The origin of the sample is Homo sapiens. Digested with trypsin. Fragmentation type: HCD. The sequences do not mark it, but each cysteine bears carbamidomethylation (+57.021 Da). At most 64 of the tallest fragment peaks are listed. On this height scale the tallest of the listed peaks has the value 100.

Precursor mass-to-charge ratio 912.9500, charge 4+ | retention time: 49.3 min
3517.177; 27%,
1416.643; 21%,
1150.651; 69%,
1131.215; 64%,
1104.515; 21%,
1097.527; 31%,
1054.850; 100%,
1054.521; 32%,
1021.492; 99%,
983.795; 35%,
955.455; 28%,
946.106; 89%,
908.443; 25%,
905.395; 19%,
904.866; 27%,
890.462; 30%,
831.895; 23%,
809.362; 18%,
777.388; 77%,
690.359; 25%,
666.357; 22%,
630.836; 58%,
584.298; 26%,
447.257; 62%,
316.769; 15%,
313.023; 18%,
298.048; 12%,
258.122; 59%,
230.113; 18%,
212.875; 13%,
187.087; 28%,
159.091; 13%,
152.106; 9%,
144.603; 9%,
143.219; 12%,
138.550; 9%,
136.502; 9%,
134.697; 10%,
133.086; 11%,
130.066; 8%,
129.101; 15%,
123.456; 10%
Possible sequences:
1. AWTQVLLGQAEDKAEVDMDTDAPQVSHKPGGEPK via the M+1 peak, strong, 90%
Theoretical neutral mass: 3646.7573 Da; Explained intensity: 47%; Cleavages seen: 10 of 33; From protein: Cytoplasmic dynein 1 heavy chain 1 (DYNC1H1, Q14204); Neutral mass: 3647.771 Da (M+1 peak)
What each peak is:
584.298 → y6
630.836 → y12^2
666.357 → y13^2
831.895 → y16^2
1104.515 → y21^2
946.106 → y27^3
983.795 → y28^3
1021.492 → y29^3
258.122 → b2
1054.521 → b29^3
129.101 → y1-H2O
908.443 → prec-NH3^4
159.091 → imm W
1054.850 → b29^3 M+1